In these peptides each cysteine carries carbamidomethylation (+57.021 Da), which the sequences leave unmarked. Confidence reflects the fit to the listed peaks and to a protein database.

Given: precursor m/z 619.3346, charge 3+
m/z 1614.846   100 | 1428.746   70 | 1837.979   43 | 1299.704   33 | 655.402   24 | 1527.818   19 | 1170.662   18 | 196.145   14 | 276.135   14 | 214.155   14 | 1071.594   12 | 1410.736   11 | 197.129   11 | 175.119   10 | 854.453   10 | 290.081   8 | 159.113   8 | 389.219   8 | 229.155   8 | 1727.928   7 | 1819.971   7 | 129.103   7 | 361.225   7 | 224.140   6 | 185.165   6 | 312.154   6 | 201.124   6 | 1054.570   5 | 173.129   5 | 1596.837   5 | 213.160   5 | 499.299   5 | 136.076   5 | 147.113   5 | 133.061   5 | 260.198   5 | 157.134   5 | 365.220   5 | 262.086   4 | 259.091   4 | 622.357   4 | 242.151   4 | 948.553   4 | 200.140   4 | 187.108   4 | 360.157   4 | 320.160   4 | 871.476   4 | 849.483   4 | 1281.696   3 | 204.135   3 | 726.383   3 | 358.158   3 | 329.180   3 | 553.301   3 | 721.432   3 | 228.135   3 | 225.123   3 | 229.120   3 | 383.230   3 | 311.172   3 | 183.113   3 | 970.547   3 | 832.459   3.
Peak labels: 175.119 (y1), 499.299 (y4), 655.402 (y5), 871.476 (y7), 970.547 (y8), 1071.594 (y9), 1170.662 (y10), 1299.704 (y11), 1428.746 (y12), 1527.818 (y13), 1614.846 (y14), 1727.928 (y15), 242.151 (b2), 329.180 (b3), 854.453 (y7-NH3), 1054.570 (y9-NH3), 1281.696 (y11-H2O), 1410.736 (y12-H2O), 1596.837 (y14-H2O), 224.140 (b2-H2O), 225.123 (b2-NH3), 311.172 (b3-H2O), 312.154 (b3-NH3), 214.155 (a2), 159.113 (internal SV-CO), 173.129 (internal LS-CO), 183.113 (internal LS-H2O), 187.108 (internal SV), 200.140 (internal QV-CO), 201.124 (internal LS), 228.135 (internal QV), 229.120 (internal VE), 259.091 (internal EE)
Peptide: QLSVEEVTVTDRPQVR (prob. 99%)
Monoisotopic mass: 1854.9799 Da
Precursor error: +1.1 ppm
Matched intensity: 67%
Bond coverage: 12 of 15
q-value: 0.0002
From protein: Proline/betaine transporter (proP3, A0ABY3ZCG1)
Organism: Streptomyces rimosus
Observed mass: 1854.982 Da

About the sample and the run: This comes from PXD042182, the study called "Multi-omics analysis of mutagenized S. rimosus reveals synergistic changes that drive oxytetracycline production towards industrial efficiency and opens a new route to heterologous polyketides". organism=Streptomyces rimosus subsp. rimosus. Proteins were cut into peptides with trypsin. The experiment used Q Exactive HF as its mass spectrometer. Peaks come from MaxQuant's processed lists, in which most multiply charged fragments are given as 1+.